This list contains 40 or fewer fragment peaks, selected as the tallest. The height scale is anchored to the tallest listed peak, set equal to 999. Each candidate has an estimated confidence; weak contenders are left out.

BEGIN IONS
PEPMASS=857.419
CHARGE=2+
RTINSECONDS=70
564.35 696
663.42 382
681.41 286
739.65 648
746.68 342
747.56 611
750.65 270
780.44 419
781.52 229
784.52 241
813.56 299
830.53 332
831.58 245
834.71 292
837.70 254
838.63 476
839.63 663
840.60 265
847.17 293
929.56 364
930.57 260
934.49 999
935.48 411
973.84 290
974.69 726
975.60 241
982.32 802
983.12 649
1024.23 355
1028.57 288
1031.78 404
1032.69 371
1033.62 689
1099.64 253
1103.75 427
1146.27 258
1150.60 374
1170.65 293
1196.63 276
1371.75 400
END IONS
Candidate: GYP[+15.9949]LAYVGDVVGTGSSR (prob. 35%)
Peak annotations: {"564.35": "y6", "663.42": "y7", "934.49": "y10", "1033.62": "y11", "1196.63": "y12", "747.56": "y15(2+)", "681.41": "b6", "780.44": "b7", "1150.60": "b11", "781.52": "b7+i", "935.48": "y10+i"}

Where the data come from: Proteins were proteolysed with trypsin. Analysis was carried out on LTQ Orbitrap Velos. Low-resolution MS/MS; allow 0.5 m/z on fragment masses.